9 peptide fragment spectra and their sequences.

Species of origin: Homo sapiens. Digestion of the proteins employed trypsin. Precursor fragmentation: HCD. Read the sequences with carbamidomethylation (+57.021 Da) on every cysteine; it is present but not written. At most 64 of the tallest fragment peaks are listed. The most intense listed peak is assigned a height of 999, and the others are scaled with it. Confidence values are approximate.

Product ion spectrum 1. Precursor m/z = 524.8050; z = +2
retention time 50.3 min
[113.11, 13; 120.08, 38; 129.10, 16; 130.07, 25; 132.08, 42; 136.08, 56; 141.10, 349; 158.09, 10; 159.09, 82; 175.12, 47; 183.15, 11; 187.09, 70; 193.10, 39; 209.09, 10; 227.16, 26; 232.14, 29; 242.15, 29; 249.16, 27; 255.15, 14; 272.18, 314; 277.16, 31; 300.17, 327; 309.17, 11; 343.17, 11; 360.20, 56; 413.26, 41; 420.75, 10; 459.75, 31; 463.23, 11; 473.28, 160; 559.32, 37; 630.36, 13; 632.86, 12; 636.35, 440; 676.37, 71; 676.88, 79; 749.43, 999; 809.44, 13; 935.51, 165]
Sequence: IWLYLQGR
Confidence: high, 99%
Monoisotopic mass: 1047.5866 Da
Error: +8.5 ppm
Protein: NADP-dependent oxidoreductase domain-containing protein 1 (NOXRED1, Q6NXP6)
Fragment ions:
[113.11, 13 unknown; 120.08, 38 unknown; 129.10, 16 unknown; 130.07, 25 unknown; 132.08, 42 unknown; 136.08, 56 Y immonium; 141.10, 349 unknown; 158.09, 10 y1-NH3; 159.09, 82 W immonium; 175.12, 47 y1; 183.15, 11 unknown; 187.09, 70 unknown; 193.10, 39 unknown; 209.09, 10 unknown; 227.16, 26 unknown; 232.14, 29 y2; 242.15, 29 LQ internal; 249.16, 27 LY-CO internal; 255.15, 14 unknown; 272.18, 314 a2; 277.16, 31 LY internal; 300.17, 327 b2; 309.17, 11 unknown; 343.17, 11 y3-NH3; 360.20, 56 y3; 413.26, 41 b3; 420.75, 10 unknown; 459.75, 31 y7-NH3++; 463.23, 11 WLY internal; 473.28, 160 y4; 559.32, 37 unknown; 630.36, 13 unknown; 632.86, 12 unknown; 636.35, 440 y5; 676.37, 71 unknown; 676.88, 79 unknown; 749.43, 999 y6; 809.44, 13 unknown; 935.51, 165 y7]

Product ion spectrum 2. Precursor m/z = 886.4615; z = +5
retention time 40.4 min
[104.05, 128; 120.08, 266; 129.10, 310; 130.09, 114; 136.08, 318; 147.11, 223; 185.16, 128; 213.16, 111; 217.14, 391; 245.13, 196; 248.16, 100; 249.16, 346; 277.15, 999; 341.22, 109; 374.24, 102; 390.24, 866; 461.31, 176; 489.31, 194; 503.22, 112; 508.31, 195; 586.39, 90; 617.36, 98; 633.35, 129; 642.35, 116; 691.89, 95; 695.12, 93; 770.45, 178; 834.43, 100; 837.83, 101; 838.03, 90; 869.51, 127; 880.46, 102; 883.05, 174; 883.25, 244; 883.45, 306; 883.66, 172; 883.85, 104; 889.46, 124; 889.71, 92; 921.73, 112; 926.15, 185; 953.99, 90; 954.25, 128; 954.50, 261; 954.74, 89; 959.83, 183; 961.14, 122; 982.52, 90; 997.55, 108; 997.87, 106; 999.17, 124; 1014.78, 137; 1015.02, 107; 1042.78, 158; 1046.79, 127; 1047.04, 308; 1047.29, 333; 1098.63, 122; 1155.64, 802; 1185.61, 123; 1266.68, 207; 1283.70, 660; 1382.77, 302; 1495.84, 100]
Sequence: MLEEIMKYEASILTHDSSIRYLQEIYNSNNQKIVNLK
Confidence: fairly high, 90%
Monoisotopic mass: 4427.2505 Da
Error: +4.6 ppm
Protein: Fibrinogen gamma chain (FGG, P02679)
Fragment ions:
[104.05, 128 M immonium; 120.08, 266 unknown; 129.10, 310 y1-H2O; 130.09, 114 y1-NH3; 136.08, 318 Y immonium; 147.11, 223 y1; 185.16, 128 unknown; 213.16, 111 unknown; 217.14, 391 a2; 245.13, 196 b2; 248.16, 100 unknown; 249.16, 346 unknown; 277.15, 999 unknown; 341.22, 109 unknown; 374.24, 102 y3; 390.24, 866 unknown; 461.31, 176 unknown; 489.31, 194 unknown; 503.22, 112 b4; 508.31, 195 unknown; 586.39, 90 y5; 617.36, 98 unknown; 633.35, 129 unknown; 642.35, 116 unknown; 691.89, 95 unknown; 695.12, 93 unknown; 770.45, 178 unknown; 834.43, 100 unknown; 837.83, 101 unknown; 838.03, 90 unknown; 869.51, 127 unknown; 880.46, 102 y22+++; 883.05, 174 p-NH3^5; 883.25, 244 p-NH3^5 M+1; 883.45, 306 p-NH3^5 M+2; 883.66, 172 p-NH3^5 M+3; 883.85, 104 unknown; 889.46, 124 unknown; 889.71, 92 unknown; 921.73, 112 unknown; 926.15, 185 y23+++; 953.99, 90 unknown; 954.25, 128 unknown; 954.50, 261 unknown; 954.74, 89 unknown; 959.83, 183 y24+++; 961.14, 122 b24+++; 982.52, 90 unknown; 997.55, 108 unknown; 997.87, 106 unknown; 999.17, 124 unknown; 1014.78, 137 unknown; 1015.02, 107 unknown; 1042.78, 158 unknown; 1046.79, 127 unknown; 1047.04, 308 unknown; 1047.29, 333 unknown; 1098.63, 122 unknown; 1155.64, 802 unknown; 1185.61, 123 unknown; 1266.68, 207 unknown; 1283.70, 660 unknown; 1382.77, 302 unknown; 1495.84, 100 unknown]

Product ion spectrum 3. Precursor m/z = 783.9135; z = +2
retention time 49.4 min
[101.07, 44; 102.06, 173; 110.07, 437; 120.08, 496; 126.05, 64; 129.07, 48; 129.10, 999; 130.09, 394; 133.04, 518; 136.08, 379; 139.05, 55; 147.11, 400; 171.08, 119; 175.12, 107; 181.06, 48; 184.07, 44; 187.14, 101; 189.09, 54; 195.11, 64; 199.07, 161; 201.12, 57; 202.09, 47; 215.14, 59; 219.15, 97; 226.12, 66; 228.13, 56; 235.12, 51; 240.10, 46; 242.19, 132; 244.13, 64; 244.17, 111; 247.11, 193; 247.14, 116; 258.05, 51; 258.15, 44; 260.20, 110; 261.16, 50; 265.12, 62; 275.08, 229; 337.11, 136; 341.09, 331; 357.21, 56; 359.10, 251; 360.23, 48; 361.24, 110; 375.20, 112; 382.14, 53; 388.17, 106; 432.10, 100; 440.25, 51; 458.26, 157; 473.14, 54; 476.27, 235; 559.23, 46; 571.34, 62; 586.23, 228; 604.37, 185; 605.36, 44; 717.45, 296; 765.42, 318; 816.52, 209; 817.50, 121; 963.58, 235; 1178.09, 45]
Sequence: ESCNLFVLKDTLK
Confidence: high, 99%
Monoisotopic mass: 1565.8123 Da
Error: +0.1 ppm
Protein: 72 kDa type IV collagenase (MMP2, P08253)
Fragment ions:
[101.07, 44 unknown; 102.06, 173 a1; 110.07, 437 unknown; 120.08, 496 F immonium; 126.05, 64 unknown; 129.07, 48 unknown; 129.10, 999 y1-H2O; 130.09, 394 y1-NH3; 133.04, 518 C(cam) immonium; 136.08, 379 unknown; 139.05, 55 unknown; 147.11, 400 y1; 171.08, 119 unknown; 175.12, 107 unknown; 181.06, 48 unknown; 184.07, 44 unknown; 187.14, 101 unknown; 189.09, 54 a2; 195.11, 64 unknown; 199.07, 161 b2-H2O; 201.12, 57 unknown; 202.09, 47 unknown; 215.14, 59 unknown; 219.15, 97 unknown; 226.12, 66 unknown; 228.13, 56 unknown; 235.12, 51 unknown; 240.10, 46 unknown; 242.19, 132 y2-H2O; 244.13, 64 unknown; 244.17, 111 unknown; 247.11, 193 unknown; 247.14, 116 unknown; 258.05, 51 unknown; 258.15, 44 unknown; 260.20, 110 y2; 261.16, 50 unknown; 265.12, 62 unknown; 275.08, 229 unknown; 337.11, 136 unknown; 341.09, 331 unknown; 357.21, 56 LKD internal; 359.10, 251 b3-H2O; 360.23, 48 LFV internal; 361.24, 110 y3; 375.20, 112 NLF internal; 382.14, 53 unknown; 388.17, 106 CNL internal; 432.10, 100 unknown; 440.25, 51 unknown; 458.26, 157 y4-H2O; 473.14, 54 b4-H2O; 476.27, 235 y4; 559.23, 46 unknown; 571.34, 62 unknown; 586.23, 228 b5-H2O; 604.37, 185 y5; 605.36, 44 unknown; 717.45, 296 y6; 765.42, 318 unknown; 816.52, 209 y7; 817.50, 121 unknown; 963.58, 235 y8; 1178.09, 45 unknown]

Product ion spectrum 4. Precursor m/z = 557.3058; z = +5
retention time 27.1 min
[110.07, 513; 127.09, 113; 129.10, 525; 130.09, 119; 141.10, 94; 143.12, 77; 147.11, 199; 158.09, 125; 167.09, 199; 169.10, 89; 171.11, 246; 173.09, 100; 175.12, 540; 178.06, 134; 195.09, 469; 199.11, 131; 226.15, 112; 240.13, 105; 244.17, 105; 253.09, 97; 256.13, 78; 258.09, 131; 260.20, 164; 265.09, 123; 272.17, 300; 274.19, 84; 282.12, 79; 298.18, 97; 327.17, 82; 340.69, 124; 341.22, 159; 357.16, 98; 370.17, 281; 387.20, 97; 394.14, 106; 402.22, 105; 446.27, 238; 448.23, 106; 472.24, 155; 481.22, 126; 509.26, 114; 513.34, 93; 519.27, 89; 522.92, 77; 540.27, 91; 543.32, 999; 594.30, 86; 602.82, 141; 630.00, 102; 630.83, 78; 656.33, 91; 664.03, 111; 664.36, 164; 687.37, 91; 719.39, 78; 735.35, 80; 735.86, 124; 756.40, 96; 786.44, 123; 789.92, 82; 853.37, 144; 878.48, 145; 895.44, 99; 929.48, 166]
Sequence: GHSAQIAKPIRPGQHPAASPTHPSAIR
Confidence: fairly high, 90%
Monoisotopic mass: 2781.4899 Da
Error: +1.0 ppm
Protein: Kinesin-1 heavy chain (KIF5B, P33176)
Fragment ions:
[110.07, 513 H immonium; 127.09, 113 unknown; 129.10, 525 unknown; 130.09, 119 unknown; 141.10, 94 PA-CO internal; 143.12, 77 unknown; 147.11, 199 unknown; 158.09, 125 y1-NH3; 167.09, 199 a2; 169.10, 89 PA internal; 171.11, 246 PT-CO internal; 173.09, 100 unknown; 175.12, 540 y1; 178.06, 134 unknown; 195.09, 469 b2; 199.11, 131 PT internal; 226.15, 112 KP internal; 240.13, 105 PAA internal; 244.17, 105 unknown; 253.09, 97 unknown; 256.13, 78 ASP internal; 258.09, 131 unknown; 260.20, 164 unknown; 265.09, 123 unknown; 272.17, 300 y5++; 274.19, 84 unknown; 282.12, 79 b3; 298.18, 97 unknown; 327.17, 82 PAAS internal; 340.69, 124 y6++; 341.22, 159 unknown; 357.16, 98 unknown; 370.17, 281 unknown; 387.20, 97 unknown; 394.14, 106 unknown; 402.22, 105 y12+++; 446.27, 238 y4; 448.23, 106 unknown; 472.24, 155 unknown; 481.22, 126 b5; 509.26, 114 unknown; 513.34, 93 unknown; 519.27, 89 unknown; 522.92, 77 unknown; 540.27, 91 unknown; 543.32, 999 y5; 594.30, 86 b6; 602.82, 141 y12++; 630.00, 102 unknown; 630.83, 78 unknown; 656.33, 91 unknown; 664.03, 111 y19+++; 664.36, 164 y19+++ M+1; 687.37, 91 unknown; 719.39, 78 unknown; 735.35, 80 unknown; 735.86, 124 unknown; 756.40, 96 unknown; 786.44, 123 unknown; 789.92, 82 unknown; 853.37, 144 unknown; 878.48, 145 y8; 895.44, 99 unknown; 929.48, 166 unknown]

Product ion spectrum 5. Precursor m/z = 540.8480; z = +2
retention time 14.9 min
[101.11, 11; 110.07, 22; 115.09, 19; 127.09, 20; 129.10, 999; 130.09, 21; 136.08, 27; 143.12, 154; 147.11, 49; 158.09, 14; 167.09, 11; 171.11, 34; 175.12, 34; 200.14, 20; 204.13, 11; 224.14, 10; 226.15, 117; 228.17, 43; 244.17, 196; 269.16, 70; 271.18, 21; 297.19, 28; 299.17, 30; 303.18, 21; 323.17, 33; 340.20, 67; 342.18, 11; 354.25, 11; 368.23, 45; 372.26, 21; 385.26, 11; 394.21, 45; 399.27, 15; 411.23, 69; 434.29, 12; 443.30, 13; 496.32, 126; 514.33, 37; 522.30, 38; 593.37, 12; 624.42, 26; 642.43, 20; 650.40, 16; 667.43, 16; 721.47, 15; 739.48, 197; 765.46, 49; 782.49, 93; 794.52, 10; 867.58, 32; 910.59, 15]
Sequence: (carb)-AVKPKAAKPK
Confidence: high, 99%
Monoisotopic mass: 1079.6815 Da
Error: -0.1 ppm
Fragment ions:
[101.11, 11 K immonium; 110.07, 22 unknown; 115.09, 19 unknown; 127.09, 20 unknown; 129.10, 999 y1-H2O; 130.09, 21 y1-NH3; 136.08, 27 unknown; 143.12, 154 unknown; 147.11, 49 y1; 158.09, 14 unknown; 167.09, 11 unknown; 171.11, 34 unknown; 175.12, 34 unknown; 200.14, 20 unknown; 204.13, 11 unknown; 224.14, 10 unknown; 226.15, 117 y2-H2O; 228.17, 43 unknown; 244.17, 196 y2; 269.16, 70 unknown; 271.18, 21 unknown; 297.19, 28 unknown; 299.17, 30 unknown; 303.18, 21 unknown; 323.17, 33 unknown; 340.20, 67 unknown; 342.18, 11 unknown; 354.25, 11 y3-H2O; 368.23, 45 unknown; 372.26, 21 y3; 385.26, 11 unknown; 394.21, 45 unknown; 399.27, 15 unknown; 411.23, 69 unknown; 434.29, 12 y8++; 443.30, 13 y4; 496.32, 126 unknown; 514.33, 37 y5; 522.30, 38 unknown; 593.37, 12 unknown; 624.42, 26 unknown; 642.43, 20 y6; 650.40, 16 unknown; 667.43, 16 unknown; 721.47, 15 unknown; 739.48, 197 y7; 765.46, 49 unknown; 782.49, 93 unknown; 794.52, 10 unknown; 867.58, 32 y8; 910.59, 15 unknown]

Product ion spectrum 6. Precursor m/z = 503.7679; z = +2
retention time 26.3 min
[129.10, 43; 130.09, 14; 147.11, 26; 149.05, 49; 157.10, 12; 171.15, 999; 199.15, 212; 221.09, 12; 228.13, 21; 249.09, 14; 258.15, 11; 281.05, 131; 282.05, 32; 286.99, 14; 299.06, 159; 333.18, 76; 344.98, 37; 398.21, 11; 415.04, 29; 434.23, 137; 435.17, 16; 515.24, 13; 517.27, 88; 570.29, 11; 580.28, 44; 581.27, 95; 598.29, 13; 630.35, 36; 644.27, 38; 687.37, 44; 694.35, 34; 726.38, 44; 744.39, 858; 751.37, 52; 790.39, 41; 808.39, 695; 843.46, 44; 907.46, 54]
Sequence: VVGGIM(ox)TGEK
Confidence: high, 99%
Monoisotopic mass: 1005.5165 Da
Error: +4.7 ppm
Protein: Adhesion G protein-coupled receptor E1 (ADGRE1, Q14246)
Fragment ions:
[129.10, 43 y1-H2O; 130.09, 14 y1-NH3; 147.11, 26 y1; 149.05, 49 unknown; 157.10, 12 VG internal; 171.15, 999 a2; 199.15, 212 b2; 221.09, 12 unknown; 228.13, 21 GGI internal; 249.09, 14 M(ox)T internal; 258.15, 11 y2-H2O; 281.05, 131 unknown; 282.05, 32 unknown; 286.99, 14 unknown; 299.06, 159 unknown; 333.18, 76 y3; 344.98, 37 unknown; 398.21, 11 unknown; 415.04, 29 unknown; 434.23, 137 y4; 435.17, 16 unknown; 515.24, 13 unknown; 517.27, 88 y5-CH4SO; 570.29, 11 unknown; 580.28, 44 unknown; 581.27, 95 y5; 598.29, 13 unknown; 630.35, 36 y6-CH4SO; 644.27, 38 unknown; 687.37, 44 y7-CH4SO; 694.35, 34 y6; 726.38, 44 unknown; 744.39, 858 y8-CH4SO; 751.37, 52 y7; 790.39, 41 unknown; 808.39, 695 y8; 843.46, 44 y9-CH4SO; 907.46, 54 y9]

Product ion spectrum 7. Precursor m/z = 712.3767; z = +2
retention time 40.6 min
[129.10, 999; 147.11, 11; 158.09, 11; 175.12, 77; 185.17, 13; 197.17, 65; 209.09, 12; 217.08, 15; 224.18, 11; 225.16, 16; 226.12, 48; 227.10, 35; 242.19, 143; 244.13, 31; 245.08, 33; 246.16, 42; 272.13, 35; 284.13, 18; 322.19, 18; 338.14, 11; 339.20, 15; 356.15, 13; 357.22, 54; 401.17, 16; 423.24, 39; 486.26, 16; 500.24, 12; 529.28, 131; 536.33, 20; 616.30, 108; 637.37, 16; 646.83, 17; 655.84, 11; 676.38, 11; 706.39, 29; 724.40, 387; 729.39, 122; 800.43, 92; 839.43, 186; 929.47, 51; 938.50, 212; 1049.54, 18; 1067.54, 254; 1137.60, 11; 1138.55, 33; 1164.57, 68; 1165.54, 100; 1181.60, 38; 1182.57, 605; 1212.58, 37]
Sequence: IKN(deam)EVDSTLTFR
Confidence: high, 99%
Monoisotopic mass: 1422.7355 Da
Error: +2.4 ppm
Protein: Succinate dehydrogenase [ubiquinone] iron-sulfur subunit, mitochondrial (SDHB, P21912)
Fragment ions:
[129.10, 999 unknown; 147.11, 11 unknown; 158.09, 11 y1-NH3; 175.12, 77 y1; 185.17, 13 unknown; 197.17, 65 unknown; 209.09, 12 unknown; 217.08, 15 N(deam)E-CO internal; 224.18, 11 b2-H2O; 225.16, 16 b2-NH3; 226.12, 48 unknown; 227.10, 35 unknown; 242.19, 143 b2; 244.13, 31 KN(deam) internal; 245.08, 33 N(deam)E internal; 246.16, 42 unknown; 272.13, 35 unknown; 284.13, 18 unknown; 322.19, 18 y2; 338.14, 11 unknown; 339.20, 15 b3-H2O; 356.15, 13 unknown; 357.22, 54 b3; 401.17, 16 unknown; 423.24, 39 y3; 486.26, 16 b4; 500.24, 12 unknown; 529.28, 131 unknown; 536.33, 20 y4; 616.30, 108 unknown; 637.37, 16 y5; 646.83, 17 y11-H2O++; 655.84, 11 y11++; 676.38, 11 unknown; 706.39, 29 y6-H2O; 724.40, 387 y6; 729.39, 122 unknown; 800.43, 92 unknown; 839.43, 186 y7; 929.47, 51 unknown; 938.50, 212 y8; 1049.54, 18 y9-H2O; 1067.54, 254 y9; 1137.60, 11 unknown; 1138.55, 33 unknown; 1164.57, 68 y10-H2O; 1165.54, 100 y10-NH3; 1181.60, 38 unknown; 1182.57, 605 y10; 1212.58, 37 unknown]

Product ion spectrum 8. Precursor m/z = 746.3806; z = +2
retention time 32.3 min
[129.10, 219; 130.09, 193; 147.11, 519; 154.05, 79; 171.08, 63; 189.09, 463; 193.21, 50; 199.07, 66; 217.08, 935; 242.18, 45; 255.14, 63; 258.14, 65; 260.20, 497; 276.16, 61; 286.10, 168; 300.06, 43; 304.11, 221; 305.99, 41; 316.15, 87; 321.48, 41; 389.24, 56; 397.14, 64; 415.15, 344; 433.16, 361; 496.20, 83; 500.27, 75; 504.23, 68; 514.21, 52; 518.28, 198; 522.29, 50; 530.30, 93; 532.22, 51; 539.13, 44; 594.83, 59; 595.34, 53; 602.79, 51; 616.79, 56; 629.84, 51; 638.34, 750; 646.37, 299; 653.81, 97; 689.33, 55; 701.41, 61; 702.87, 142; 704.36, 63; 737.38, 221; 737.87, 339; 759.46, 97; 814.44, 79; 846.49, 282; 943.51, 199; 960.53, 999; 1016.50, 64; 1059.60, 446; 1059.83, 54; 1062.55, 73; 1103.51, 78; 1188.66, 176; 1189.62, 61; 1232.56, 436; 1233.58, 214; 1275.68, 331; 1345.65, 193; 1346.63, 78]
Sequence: SESEVNSLKEEIK
Confidence: high, 99%
Monoisotopic mass: 1490.7464 Da
Error: +0.2 ppm
Protein: Serine/threonine-protein kinase PLK4 (PLK4, O00444)
Fragment ions:
[129.10, 219 y1-H2O; 130.09, 193 y1-NH3; 147.11, 519 y1; 154.05, 79 unknown; 171.08, 63 unknown; 189.09, 463 a2; 193.21, 50 unknown; 199.07, 66 b2-H2O; 217.08, 935 b2; 242.18, 45 unknown; 255.14, 63 unknown; 258.14, 65 KE internal; 260.20, 497 y2; 276.16, 61 unknown; 286.10, 168 b3-H2O; 300.06, 43 unknown; 304.11, 221 b3; 305.99, 41 unknown; 316.15, 87 SEV internal; 321.48, 41 unknown; 389.24, 56 y3; 397.14, 64 unknown; 415.15, 344 b4-H2O; 433.16, 361 b4; 496.20, 83 unknown; 500.27, 75 y4-H2O; 504.23, 68 a5; 514.21, 52 b5-H2O; 518.28, 198 y4; 522.29, 50 unknown; 530.30, 93 y9++; 532.22, 51 b5; 539.13, 44 unknown; 594.83, 59 y10++; 595.34, 53 unknown; 602.79, 51 unknown; 616.79, 56 b11++; 629.84, 51 unknown; 638.34, 750 y11++; 646.37, 299 y5; 653.81, 97 unknown; 689.33, 55 unknown; 701.41, 61 unknown; 702.87, 142 y12++; 704.36, 63 unknown; 737.38, 221 p-H2O++; 737.87, 339 p-NH3++; 759.46, 97 y6; 814.44, 79 unknown; 846.49, 282 y7; 943.51, 199 y8-NH3; 960.53, 999 y8; 1016.50, 64 unknown; 1059.60, 446 y9; 1059.83, 54 unknown; 1062.55, 73 unknown; 1103.51, 78 b10; 1188.66, 176 unknown; 1189.62, 61 unknown; 1232.56, 436 b11; 1233.58, 214 unknown; 1275.68, 331 y11; 1345.65, 193 b12; 1346.63, 78 unknown]

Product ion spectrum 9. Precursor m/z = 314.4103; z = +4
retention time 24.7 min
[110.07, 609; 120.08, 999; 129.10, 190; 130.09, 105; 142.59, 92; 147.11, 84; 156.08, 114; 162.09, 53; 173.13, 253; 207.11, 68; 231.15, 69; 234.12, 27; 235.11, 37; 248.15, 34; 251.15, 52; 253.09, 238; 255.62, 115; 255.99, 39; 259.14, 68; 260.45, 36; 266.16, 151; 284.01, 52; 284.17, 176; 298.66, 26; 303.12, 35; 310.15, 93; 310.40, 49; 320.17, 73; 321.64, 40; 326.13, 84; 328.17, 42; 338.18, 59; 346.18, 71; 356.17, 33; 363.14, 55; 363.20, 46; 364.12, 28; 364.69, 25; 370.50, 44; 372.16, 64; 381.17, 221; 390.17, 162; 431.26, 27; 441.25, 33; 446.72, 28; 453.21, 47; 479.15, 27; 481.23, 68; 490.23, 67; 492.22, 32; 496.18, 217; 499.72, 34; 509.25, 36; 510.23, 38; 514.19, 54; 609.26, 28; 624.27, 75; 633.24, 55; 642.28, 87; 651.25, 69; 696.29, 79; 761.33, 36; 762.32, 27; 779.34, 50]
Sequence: KFSIHDQDHK
Confidence: high, 99%
Monoisotopic mass: 1253.6153 Da
Error: -2.5 ppm
Protein: Interleukin-37 (IL37, Q9NZH6)
Fragment ions:
[110.07, 609 H immonium; 120.08, 999 F immonium; 129.10, 190 y1-H2O; 130.09, 105 y1-NH3; 142.59, 92 y2++; 147.11, 84 y1; 156.08, 114 unknown; 162.09, 53 unknown; 173.13, 253 unknown; 207.11, 68 FS-CO internal; 231.15, 69 unknown; 234.12, 27 unknown; 235.11, 37 FS internal; 248.15, 34 unknown; 251.15, 52 IH internal; 253.09, 238 HD internal; 255.62, 115 y4-NH3++; 255.99, 39 unknown; 259.14, 68 b2-NH3; 260.45, 36 y6+++; 266.16, 151 y2-H2O; 284.01, 52 unknown; 284.17, 176 y2; 298.66, 26 b5-NH3++; 303.12, 35 unknown; 310.15, 93 p-NH3++++; 310.40, 49 p-NH3++++ M+1; 320.17, 73 SIH-H2O internal; 321.64, 40 y5++; 326.13, 84 unknown; 328.17, 42 unknown; 338.18, 59 SIH internal; 346.18, 71 b3-NH3; 356.17, 33 b6-NH3++; 363.14, 55 unknown; 363.20, 46 b3; 364.12, 28 unknown; 364.69, 25 b6++; 370.50, 44 unknown; 372.16, 64 unknown; 381.17, 221 y6-H2O++; 390.17, 162 y6++; 431.26, 27 unknown; 441.25, 33 unknown; 446.72, 28 y7++; 453.21, 47 SIHD internal; 479.15, 27 unknown; 481.23, 68 y8-H2O++; 490.23, 67 y8++; 492.22, 32 unknown; 496.18, 217 HDQD internal; 499.72, 34 unknown; 509.25, 36 y4-H2O; 510.23, 38 y4-NH3; 514.19, 54 unknown; 609.26, 28 unknown; 624.27, 75 y5-H2O; 633.24, 55 unknown; 642.28, 87 y5; 651.25, 69 unknown; 696.29, 79 unknown; 761.33, 36 y6-H2O; 762.32, 27 unknown; 779.34, 50 y6]